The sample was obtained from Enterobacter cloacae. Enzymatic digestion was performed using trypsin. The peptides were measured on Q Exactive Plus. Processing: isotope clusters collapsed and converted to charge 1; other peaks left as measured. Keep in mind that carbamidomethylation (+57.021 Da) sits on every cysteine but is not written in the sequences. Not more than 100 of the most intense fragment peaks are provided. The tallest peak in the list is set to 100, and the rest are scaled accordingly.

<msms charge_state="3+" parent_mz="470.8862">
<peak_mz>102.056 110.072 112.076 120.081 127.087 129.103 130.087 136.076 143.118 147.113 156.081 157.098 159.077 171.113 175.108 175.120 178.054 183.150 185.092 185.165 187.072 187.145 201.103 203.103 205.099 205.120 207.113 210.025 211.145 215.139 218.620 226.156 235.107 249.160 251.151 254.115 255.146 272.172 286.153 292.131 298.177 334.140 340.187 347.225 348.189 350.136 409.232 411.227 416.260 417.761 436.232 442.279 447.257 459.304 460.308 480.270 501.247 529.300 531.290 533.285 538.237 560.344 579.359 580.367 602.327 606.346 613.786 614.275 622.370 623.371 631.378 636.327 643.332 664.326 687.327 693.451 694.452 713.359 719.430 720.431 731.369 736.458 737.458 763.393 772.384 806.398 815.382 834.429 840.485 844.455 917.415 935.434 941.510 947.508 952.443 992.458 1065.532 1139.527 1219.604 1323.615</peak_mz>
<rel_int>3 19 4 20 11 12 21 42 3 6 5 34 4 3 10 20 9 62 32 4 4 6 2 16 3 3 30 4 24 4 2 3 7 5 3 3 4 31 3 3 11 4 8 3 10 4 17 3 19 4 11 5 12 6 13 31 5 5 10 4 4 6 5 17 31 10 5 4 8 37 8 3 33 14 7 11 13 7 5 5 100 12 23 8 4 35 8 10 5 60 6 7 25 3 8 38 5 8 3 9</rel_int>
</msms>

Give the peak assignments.
* 175.120 = y(1) +R
* 272.172 = y(2) +P
* 409.232 = y(3) +H
* 205.120 = y(3)++
* 480.270 = y(4) +A
* 643.332 = y(5) +Y
* 806.398 = y(6) +Y
* 935.434 = y(7) +E
* 992.458 = y(8) +G
* 1139.527 = y(9) +F
* 613.786 = y(10)++ +S
* 1323.615 = y(11) +P
* 185.092 = b(2) +SP
* 255.146 = y(2)-NH3
* 254.115 = b(3)-H2O
* 157.098 = a(2)
* 292.131 = internal SFG
* 334.140 = internal FGE
* 350.136 = internal GEY
* 102.056 = imm(E)
* 110.072 = imm(H)
* 120.081 = imm(F)
* 136.076 = imm(Y)

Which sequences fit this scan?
{"SPSFGEYYAHPR": "99%"}

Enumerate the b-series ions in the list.
b2.

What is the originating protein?
Catalase (DA103_10010, A0A2T4Y1M2), residues 494 to 505 (other genes whose proteins hold it: 5).